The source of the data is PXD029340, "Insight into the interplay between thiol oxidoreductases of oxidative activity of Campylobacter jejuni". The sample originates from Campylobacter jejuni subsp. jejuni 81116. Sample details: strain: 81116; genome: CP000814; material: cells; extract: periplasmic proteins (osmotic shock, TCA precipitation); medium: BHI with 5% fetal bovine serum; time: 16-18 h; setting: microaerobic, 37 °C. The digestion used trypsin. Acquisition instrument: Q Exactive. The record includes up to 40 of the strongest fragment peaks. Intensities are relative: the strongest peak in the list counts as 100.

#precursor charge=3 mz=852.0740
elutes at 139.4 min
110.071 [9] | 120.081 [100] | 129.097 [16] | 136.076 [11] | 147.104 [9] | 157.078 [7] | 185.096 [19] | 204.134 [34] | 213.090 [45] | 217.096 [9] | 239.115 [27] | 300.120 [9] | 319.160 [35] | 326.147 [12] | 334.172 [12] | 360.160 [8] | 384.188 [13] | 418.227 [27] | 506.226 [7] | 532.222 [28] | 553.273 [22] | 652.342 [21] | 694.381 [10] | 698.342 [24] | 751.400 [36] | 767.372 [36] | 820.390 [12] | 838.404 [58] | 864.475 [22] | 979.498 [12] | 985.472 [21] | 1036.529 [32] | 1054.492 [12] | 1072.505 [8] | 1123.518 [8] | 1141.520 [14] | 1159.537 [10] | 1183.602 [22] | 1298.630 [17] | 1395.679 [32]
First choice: THSLNVDAFSSPDFGDLGYIVDGK
Assignment confidence: 99%
Modified residues: none; Formula: C114H168N28O39; Calculated mass: 2553.2023 Da; Precursor error: -0.9 ppm; Intensity explained: 81%; Bonds covered: 19 of 23; Neutral mass: 2553.200 Da
Fragment matches: 204.134 y2 +GK, 319.160 y3 +D, 418.227 y4 +V, 694.381 y6 +YI, 751.400 y7 +G, 864.475 y8 +L, 979.498 y9 +D, 1036.529 y10 +G, 1183.602 y11 +F, 1298.630 y12 +D, 1395.679 y13 +P, 698.342 y13^2, 239.115 b2 +TH, 326.147 b3 +S, 553.273 b5 +LN, 652.342 b6 +V, 767.372 b7 +D, 384.188 b7^2, 838.404 b8 +A, 985.472 b9 +F, 1072.505 b10 +S, 1159.537 b11 +S, 820.390 b8-H2O, 1054.492 b10-H2O, 1141.520 b11-H2O, 300.120 int. SPD, 110.071 H immonium, 120.081 F immonium, 136.076 Y immonium